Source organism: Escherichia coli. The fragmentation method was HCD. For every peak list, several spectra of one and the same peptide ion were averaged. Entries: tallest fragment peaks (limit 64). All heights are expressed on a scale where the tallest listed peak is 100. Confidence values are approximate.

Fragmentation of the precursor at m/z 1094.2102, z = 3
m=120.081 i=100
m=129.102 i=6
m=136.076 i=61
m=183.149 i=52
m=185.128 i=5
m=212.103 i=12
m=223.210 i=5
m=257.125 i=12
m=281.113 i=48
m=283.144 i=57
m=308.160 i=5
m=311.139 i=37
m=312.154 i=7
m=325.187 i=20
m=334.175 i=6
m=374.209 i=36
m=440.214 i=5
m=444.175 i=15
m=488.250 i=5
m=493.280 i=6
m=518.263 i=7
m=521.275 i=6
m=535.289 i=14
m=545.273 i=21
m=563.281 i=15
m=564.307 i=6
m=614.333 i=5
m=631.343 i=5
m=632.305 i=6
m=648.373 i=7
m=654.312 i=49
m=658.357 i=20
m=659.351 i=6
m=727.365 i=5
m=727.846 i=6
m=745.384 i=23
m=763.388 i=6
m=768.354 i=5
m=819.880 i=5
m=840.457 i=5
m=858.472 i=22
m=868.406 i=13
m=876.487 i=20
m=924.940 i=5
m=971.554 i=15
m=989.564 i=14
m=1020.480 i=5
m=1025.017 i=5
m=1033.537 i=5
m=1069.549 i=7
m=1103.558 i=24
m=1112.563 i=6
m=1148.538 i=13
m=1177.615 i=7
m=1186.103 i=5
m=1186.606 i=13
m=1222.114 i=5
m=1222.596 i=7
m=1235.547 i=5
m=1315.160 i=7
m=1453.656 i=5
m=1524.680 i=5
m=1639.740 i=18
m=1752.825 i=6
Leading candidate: LAGTGYLSILPVDQGVEHSAGASFAANPLYFD
Confidence: strong
Mods: none
Calculated monoisotopic mass: 3279.6088 Da
Intensity explained: 75%
Bonds covered: 11 of 31
Taxon: Escherichia coli
Residues the ladder does not order: L1-A2, G3-Y6, L7-I9, P11-G21, A22-S23, P28-L29, F31-D32
Ions assigned:
y2 +FD 281.113
y3 +Y 444.175
y5 +PL 654.312
y6 +N 768.354
b2 +LA 185.128
b6 563.281
b9 +LSI 876.487
b10 +L 989.564
b21++ 1033.537
b23++ +AS 1112.563
b24++ +F 1186.103
b4-H2O 325.187
b6-H2O 545.273
b7-H2O 658.357
b8-H2O 745.384
b9-H2O 858.472
b10-H2O 971.554
b21-NH3++ 1025.017
b23-H2O++ 1103.558
a6 535.289
int(NP) 212.103
int(AAN) 257.125
int(ANP) 283.144
int(YF) 311.139
int(PVD) 312.154
int(GYL) 334.175
int(PLY) 374.209
int(PVDQ) 440.214
int(NPLY) 488.250
int(PLYF) 521.275
imm(F) 120.081
imm(Y) 136.076
b7-H2O 13C 659.351
b24++ 13C 1186.606